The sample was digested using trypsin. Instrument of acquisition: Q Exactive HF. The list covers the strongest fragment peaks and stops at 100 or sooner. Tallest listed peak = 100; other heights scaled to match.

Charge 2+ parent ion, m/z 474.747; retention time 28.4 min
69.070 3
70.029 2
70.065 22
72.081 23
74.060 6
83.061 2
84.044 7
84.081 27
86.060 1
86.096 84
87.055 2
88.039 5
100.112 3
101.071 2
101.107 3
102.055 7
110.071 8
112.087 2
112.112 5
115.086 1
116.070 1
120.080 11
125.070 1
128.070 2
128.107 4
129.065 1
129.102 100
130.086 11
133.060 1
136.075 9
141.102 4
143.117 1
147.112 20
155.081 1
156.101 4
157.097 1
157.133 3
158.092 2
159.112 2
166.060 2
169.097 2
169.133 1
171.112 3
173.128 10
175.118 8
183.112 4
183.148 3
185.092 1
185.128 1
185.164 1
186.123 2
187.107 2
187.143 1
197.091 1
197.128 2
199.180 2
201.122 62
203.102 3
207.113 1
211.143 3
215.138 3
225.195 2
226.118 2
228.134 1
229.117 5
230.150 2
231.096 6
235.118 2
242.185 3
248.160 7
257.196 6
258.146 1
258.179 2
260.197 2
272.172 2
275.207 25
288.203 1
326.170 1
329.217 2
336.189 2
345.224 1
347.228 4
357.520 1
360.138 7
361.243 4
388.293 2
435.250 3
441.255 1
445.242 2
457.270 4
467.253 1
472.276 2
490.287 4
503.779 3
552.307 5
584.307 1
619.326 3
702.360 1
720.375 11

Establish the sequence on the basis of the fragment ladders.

The precursor sits at m/z 474.747 with charge 2+, so the neutral mass is 947.479 Da.

With water plus a proton (19.018) as the starting point, the y ladder from the C-terminus reads:
y1 147.112: +128.094 = K
y2 248.160: +101.048 = T
y3 361.243: +113.083 = L/I
y4 490.287: +129.044 = E
y5 619.326: +129.039 = E
y6 720.375: +101.049 = T
From the final y ion to the full peptide (MH+): 228.11 = perhaps D + L/I, or E + V, or M + P (order unknown)

These singly charged ions give only part of the sequence: [gap 228.11]TEELTK. L is written for L/I.

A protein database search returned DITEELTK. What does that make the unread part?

DI accounts for the 228.11 gap (calc. 228.111).
The peptide's calculated mass is 947.481 Da.

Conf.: 99%
Assigned peaks: immonium T = 74.060, immonium E-H2O = 84.044, immonium K-NH3 = 84.081, immonium L/I = 86.096, a1 = 88.039, immonium K = 101.107, immonium E = 102.055, y1-H2O = 129.102, y1-NH3 = 130.086, y1 = 147.112, a2 = 201.122, b2 = 229.117, y2-H2O = 230.150, y2 = 248.160, TEE internal = 360.138, y3 = 361.243, y4-H2O = 472.276, y4 = 490.287, y5 = 619.326, y6-H2O = 702.360, y6 = 720.375